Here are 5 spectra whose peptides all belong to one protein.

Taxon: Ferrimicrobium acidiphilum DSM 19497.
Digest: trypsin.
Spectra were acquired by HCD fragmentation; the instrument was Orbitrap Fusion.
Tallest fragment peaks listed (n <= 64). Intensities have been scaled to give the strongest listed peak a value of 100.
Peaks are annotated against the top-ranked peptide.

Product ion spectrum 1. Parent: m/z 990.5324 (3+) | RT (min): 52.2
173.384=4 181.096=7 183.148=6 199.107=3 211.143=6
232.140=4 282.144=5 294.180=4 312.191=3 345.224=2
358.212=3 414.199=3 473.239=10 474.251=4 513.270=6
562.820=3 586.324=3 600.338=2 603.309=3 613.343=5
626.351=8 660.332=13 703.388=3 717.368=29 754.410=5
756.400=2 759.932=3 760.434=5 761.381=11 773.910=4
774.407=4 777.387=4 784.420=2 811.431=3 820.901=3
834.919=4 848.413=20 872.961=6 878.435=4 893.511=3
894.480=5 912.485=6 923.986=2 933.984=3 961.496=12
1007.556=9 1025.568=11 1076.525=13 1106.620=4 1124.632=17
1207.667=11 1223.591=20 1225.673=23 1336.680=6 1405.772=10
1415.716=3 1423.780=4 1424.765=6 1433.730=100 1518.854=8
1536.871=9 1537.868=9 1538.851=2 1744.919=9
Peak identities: 232.140 y2 +GR, 345.224 y3 +L, 603.309 y5 +EE, 660.332 y6 +G, 761.381 y7 +T, 848.413 y8 +S, 961.496 y9 +L, 1076.525 y10 +D, 1223.591 y11 +F, 1336.680 y12 +I, 1433.730 y13 +P, 717.368 y13^2, 773.910 y14^2 +I, 1744.919 y16 +PT, 872.961 y16^2, 414.199 b5, 513.270 b6 +V, 626.351 b7 +I, 754.410 b9 +GA, 811.431 b10 +G, 912.485 b11 +T, 1025.568 b12 +I, 1124.632 b13 +V, 1225.673 b14 +T, 1423.780 b16 +PT, 1536.871 b17 +I, 1415.716 y13-H2O, 1007.556 b12-H2O, 1106.620 b13-H2O, 1207.667 b14-H2O, 1405.772 b16-H2O, 1518.854 b17-H2O, 181.096 int(TP-H2O), 183.148 int(IP-CO), 199.107 int(TP), 211.143 int(IP), 294.180 int(PTI-H2O), 312.191 int(PTI), 358.212 int(PIF), 473.239 int(PIFD), 586.324 int(PIFDL), 774.407 y14^2 iso1, 1537.868 b17 iso1
Candidate: VGEGAVIGAGTIVTPTIPIFDLSTGEELGR
Match probability: 99%

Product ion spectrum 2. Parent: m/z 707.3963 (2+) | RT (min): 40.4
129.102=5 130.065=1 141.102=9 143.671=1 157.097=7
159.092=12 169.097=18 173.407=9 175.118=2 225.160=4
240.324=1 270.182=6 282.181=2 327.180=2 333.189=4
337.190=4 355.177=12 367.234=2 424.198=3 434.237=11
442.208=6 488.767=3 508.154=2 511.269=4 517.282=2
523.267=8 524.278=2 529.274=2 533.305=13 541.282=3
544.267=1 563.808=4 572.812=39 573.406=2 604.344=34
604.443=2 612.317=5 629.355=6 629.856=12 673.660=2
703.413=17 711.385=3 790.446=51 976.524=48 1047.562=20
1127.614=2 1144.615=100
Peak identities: 175.118 y1 +R, 333.189 y3 +GT, 434.237 y4 +T, 533.305 y5 +V, 604.344 y6 +A, 703.413 y7 +V, 790.446 y8 +S, 976.524 y9 +W, 488.767 y9^2, 1047.562 y10 +A, 1144.615 y11 +P, 572.812 y11^2, 629.355 y12^2 +I, 157.097 b2 +GV, 270.182 b3 +I, 367.234 b4 +P, 711.385 b7 +AWS, 563.808 y11-H2O^2, 129.102 a2, 141.102 int(PA-CO), 169.097 int(PA), 282.181 int(IPA), 355.177 int(PAW), 442.208 int(PAWS), 541.282 int(PAWSV), 612.317 int(PAWSVA), 159.092 immonium W
Candidate: GVIPAWSVAVTGTR
Match probability: 99%

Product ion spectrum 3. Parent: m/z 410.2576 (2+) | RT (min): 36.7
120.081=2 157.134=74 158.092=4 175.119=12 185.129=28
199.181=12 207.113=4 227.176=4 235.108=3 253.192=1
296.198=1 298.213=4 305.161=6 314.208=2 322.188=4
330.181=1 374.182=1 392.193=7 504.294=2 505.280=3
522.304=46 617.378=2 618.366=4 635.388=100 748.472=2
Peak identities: 175.119 y1 +R, 322.188 y2 +F, 522.304 y4 +LS, 635.388 y5 +L, 748.472 y6 +I, 185.129 b2 +AI, 298.213 b3 +L, 158.092 y1-NH3, 305.161 y2-NH3, 392.193 y3-NH3, 504.294 y4-H2O, 505.280 y4-NH3, 617.378 y5-H2O, 618.366 y5-NH3, 157.134 a2, 199.181 int(IL-CO), 207.113 int(SF-CO), 227.176 int(IL), 235.108 int(SF), 296.198 int(LLS-H2O), 314.208 int(LLS), 120.081 immonium F
Candidate: AILLSFR
Match probability: 99%

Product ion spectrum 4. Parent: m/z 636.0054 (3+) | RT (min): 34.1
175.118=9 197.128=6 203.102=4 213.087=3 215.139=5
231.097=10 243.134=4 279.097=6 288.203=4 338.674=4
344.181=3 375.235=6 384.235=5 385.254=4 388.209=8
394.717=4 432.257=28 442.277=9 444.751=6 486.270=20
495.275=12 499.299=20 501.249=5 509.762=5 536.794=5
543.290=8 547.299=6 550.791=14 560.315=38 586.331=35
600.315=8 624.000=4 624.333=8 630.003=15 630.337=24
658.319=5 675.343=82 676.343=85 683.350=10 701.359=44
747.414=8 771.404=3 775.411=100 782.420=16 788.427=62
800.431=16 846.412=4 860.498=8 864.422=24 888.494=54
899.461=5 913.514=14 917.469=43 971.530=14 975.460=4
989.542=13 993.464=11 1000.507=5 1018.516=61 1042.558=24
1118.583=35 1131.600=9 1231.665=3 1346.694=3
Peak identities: 175.118 y1 +R, 288.203 y2 +L, 375.235 y3 +S, 432.257 y4 +G, 560.315 y5 +Q, 675.343 y6 +D, 788.427 y7 +L, 394.717 y7^2, 917.469 y8 +E, 1018.516 y9 +T, 509.762 y9^2, 1131.600 y10 +L, 384.235 b3 +RQV, 547.299 b4 +Y, 676.343 b5 +E, 338.674 b5^2, 775.411 b6 +V, 388.209 b6^2, 888.494 b7 +L, 444.751 b7^2, 989.542 b8 +T, 495.275 b8^2, 1118.583 b9 +E, 1231.665 b10 +L, 1346.694 b11 +D, 543.290 y5-NH3, 771.404 y7-NH3, 899.461 y8-H2O, 1000.507 y9-H2O, 501.249 y9-NH3^2, 971.530 b8-H2O, 486.270 b8-H2O^2, 550.791 b9-H2O^2, 747.414 a6, 860.498 a7, 630.003 precursor-H2O^3, 197.128 int(LT-H2O), 203.102 int(TE-CO), 213.087 int(TE-H2O), 215.139 int(LT), 231.097 int(TE), 243.134 int(EL), 344.181 int(LTE), 630.337 precursor-H2O^3 iso1
Candidate: RQVYEVLTELDQGSLR
Match probability: 99%
Probable second peptide in the scan: TYVHVTVLEYDSGGPLR, charge 3, m/z 635.99; its peaks: 385.254 y3, 442.277 y4, 499.299 y5, 586.331 y6, 600.315 b5, 701.359 b6, 800.431 b7, 864.422 y8, 913.514 b8, 993.464 y9, 1042.558 b9

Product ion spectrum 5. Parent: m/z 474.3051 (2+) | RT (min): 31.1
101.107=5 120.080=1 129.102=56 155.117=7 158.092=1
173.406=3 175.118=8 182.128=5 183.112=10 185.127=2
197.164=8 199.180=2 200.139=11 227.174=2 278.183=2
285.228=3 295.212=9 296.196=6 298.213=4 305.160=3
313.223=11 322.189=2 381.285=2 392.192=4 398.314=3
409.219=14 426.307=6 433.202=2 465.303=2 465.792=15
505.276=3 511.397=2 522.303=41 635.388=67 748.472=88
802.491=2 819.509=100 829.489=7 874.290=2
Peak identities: 175.118 y1 +R, 322.189 y2 +F, 409.219 y3 +S, 522.303 y4 +L, 635.388 y5 +L, 748.472 y6 +I, 819.509 y7 +A, 200.139 b2 +KA, 313.223 b3 +I, 426.307 b4 +L, 158.092 y1-NH3, 305.160 y2-NH3, 392.192 y3-NH3, 505.276 y4-NH3, 182.128 b2-H2O, 183.112 b2-NH3, 295.212 b3-H2O, 296.196 b3-NH3, 101.107 a1, 285.228 a3, 398.314 a4, 465.303 precursor-H2O^2, 465.792 precursor-NH3^2, 185.127 int(AI), 199.180 int(IL-CO), 227.174 int(IL), 298.213 int(AIL), 120.080 immonium F
Candidate: KAILLSFR
Match probability: 99%

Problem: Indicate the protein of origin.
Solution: 2,3,4,5-tetrahydropyridine-2,6-dicarboxylate N-succinyltransferase (dapD, A0A0D8FWR3).

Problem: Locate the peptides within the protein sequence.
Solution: RQVYEVLTELDQGSLR (26-41), KAILLSFR (60-67), AILLSFR (61-67), VGEGAVIGAGTIVTPTIPIFDLSTGEELGR (189-218), GVIPAWSVAVTGTR (219-232).

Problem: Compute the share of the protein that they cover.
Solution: They cover 25% of the protein, 68 of its 274 residues.